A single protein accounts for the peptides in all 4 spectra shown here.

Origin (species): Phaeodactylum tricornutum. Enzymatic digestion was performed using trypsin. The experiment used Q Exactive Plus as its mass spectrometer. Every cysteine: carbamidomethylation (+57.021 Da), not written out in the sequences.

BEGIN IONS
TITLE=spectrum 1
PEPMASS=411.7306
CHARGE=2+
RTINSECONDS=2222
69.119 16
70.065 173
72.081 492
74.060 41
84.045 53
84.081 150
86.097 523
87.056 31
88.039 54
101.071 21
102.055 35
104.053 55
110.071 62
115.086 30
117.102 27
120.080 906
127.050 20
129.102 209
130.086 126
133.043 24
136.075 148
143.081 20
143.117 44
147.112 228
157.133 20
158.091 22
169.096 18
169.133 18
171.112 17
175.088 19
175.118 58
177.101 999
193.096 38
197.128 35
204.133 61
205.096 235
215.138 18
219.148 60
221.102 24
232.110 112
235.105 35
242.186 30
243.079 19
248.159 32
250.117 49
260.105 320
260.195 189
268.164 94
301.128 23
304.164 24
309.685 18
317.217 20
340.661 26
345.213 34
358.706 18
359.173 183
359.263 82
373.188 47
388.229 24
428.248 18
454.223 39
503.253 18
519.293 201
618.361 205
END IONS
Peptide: GFVCVLK 98%
Ion assignments: a2 (177.10) | F immonium (120.08) | L/I immonium (86.10) | V immonium (72.08) | int. VC (260.11) | b2 (205.10) | y1 (147.11) | y1-H2O (129.10) | y5 (618.36) | y4 (519.29) | y2 (260.20) | int. VCV (359.17) | K-NH3 immonium (84.08) | y1-NH3 (130.09) | int. VC-CO (232.11) | y3 (359.26) | int. CVL (373.19) | y2-H2O (242.19) | C(cam) immonium (133.04) | b3 (304.16) | y5++ (309.69)

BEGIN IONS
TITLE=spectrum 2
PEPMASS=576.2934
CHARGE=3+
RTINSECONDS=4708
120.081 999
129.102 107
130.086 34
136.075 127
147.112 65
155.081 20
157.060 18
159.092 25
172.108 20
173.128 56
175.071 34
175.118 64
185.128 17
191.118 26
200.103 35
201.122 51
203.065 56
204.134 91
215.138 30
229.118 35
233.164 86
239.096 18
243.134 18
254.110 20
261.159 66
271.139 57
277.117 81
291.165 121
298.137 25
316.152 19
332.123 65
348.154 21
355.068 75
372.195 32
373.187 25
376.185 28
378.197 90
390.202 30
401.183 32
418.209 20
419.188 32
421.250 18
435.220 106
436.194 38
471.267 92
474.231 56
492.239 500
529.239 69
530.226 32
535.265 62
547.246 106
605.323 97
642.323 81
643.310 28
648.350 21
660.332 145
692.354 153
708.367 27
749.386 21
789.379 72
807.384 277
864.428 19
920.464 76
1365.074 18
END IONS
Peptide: QAAFEIFLDSLGGSSGK 99%
Ion assignments: F immonium (120.08) | y6 (492.24) | y9 (807.38) | y8 (692.35) | b6 (660.33) | y3 (291.17) | y1-H2O (129.10) | y5 (435.22) | b5 (547.25) | y7 (605.32) | y2 (204.13) | y4 (378.20) | int. IF-CO (233.16) | int. FE (277.12) | b6-H2O (642.32) | y10 (920.46) | b5-H2O (529.24) | int. IF (261.16) | y1 (147.11) | b3 (271.14) | int. SL-CO (173.13) | y6-H2O (474.23) | int. DS (203.07) | int. SL (201.12) | b2 (200.10) | int. LD (229.12) | int. SS (175.07) | y1-NH3 (130.09) | int. AAFE (419.19) | b4-NH3 (401.18) | b5-NH3 (530.23) | int. EI-CO (215.14) | int. FEI (390.20) | b6-NH3 (643.31) | int. FLD (376.19) | int. LDS-H2O (298.14) | int. AFE (348.15) | a2 (172.11) | b3-NH3 (254.11) | b4 (418.21) | int. LDS (316.15) | int. EI (243.13) | int. SS-H2O (157.06)

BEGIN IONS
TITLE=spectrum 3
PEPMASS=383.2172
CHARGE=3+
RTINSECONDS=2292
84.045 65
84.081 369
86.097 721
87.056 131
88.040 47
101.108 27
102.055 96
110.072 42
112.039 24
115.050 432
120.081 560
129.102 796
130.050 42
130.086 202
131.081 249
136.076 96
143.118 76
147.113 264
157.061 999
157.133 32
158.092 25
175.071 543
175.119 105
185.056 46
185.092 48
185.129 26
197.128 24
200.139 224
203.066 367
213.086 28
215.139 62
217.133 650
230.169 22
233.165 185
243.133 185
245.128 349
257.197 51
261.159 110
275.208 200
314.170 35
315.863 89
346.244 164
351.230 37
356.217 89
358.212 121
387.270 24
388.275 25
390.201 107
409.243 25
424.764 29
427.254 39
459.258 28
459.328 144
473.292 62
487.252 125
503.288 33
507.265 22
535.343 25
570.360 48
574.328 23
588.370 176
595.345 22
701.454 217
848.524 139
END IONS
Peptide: SDPFLELAKK 99%
Ion assignments: y1-H2O (129.10) | L/I immonium (86.10) | F immonium (120.08) | a2 (175.07) | K-NH3 immonium (84.08) | b2 (203.07) | y1 (147.11) | y6 (701.45) | y1-NH3 (130.09) | y2 (275.21) | y5 (588.37) | y3 (346.24) | y4 (459.33) | y7 (848.52) | int. PFLE (487.25) | int. PFL (358.21) | int. FLE (390.20) | E immonium (102.06) | y8+++ (315.86) | int. LEL (356.22) | E-H2O immonium (84.05) | y8++ (473.29) | y2-H2O (257.20) | y5-H2O (570.36) | D immonium (88.04) | b2-H2O (185.06) | int. LELA (427.25) | y6++ (351.23) | int. ELA (314.17) | int. FLEL (503.29) | y7++ (424.76) | K immonium (101.11) | y4++ (230.17)

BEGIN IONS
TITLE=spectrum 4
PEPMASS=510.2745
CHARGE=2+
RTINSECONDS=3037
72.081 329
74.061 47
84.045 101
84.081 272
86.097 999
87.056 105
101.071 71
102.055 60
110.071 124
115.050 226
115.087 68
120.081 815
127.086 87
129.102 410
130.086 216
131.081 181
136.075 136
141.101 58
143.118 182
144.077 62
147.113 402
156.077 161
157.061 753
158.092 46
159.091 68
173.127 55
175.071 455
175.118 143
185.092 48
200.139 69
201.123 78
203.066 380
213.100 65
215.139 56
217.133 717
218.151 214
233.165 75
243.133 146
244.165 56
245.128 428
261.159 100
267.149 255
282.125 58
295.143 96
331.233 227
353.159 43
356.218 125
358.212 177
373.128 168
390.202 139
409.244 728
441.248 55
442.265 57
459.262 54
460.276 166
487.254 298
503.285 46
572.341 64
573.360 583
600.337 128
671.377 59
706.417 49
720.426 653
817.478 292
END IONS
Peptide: SDPFLELAK 99%
Ion assignments: L/I immonium (86.10) | F immonium (120.08) | y7++ (409.24) | int. PF-CO (217.13) | y6 (720.43) | y5 (573.36) | a2 (175.07) | int. PF (245.13) | y1-H2O (129.10) | y1 (147.11) | b2 (203.07) | int. PFLE (487.25) | y7 (817.48) | K-NH3 immonium (84.08) | y3 (331.23) | y1-NH3 (130.09) | y2 (218.15) | int. PFL (358.21) | y4 (460.28) | int. LE (243.13) | int. FLE (390.20) | int. PFLEL (600.34) | int. LEL (356.22) | E-H2O immonium (84.05) | int. FL (261.16) | y2-NH3 (201.12) | int. FL-CO (233.17) | y2-H2O (200.14) | E immonium (102.06) | int. PFLELA (671.38) | y4-H2O (442.27) | int. LE-CO (215.14) | int. FLEL (503.29)

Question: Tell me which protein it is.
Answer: C2 domain-containing protein (PTTT1_LOCUS14182, A0A8J9SZX3).

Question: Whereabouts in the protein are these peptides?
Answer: SDPFLELAK (153-161), SDPFLELAKK (153-162), QAAFEIFLDSLGGSSGK (248-264), GFVCVLK (267-273).

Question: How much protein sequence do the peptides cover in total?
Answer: 34 of 280 residues; coverage 12%.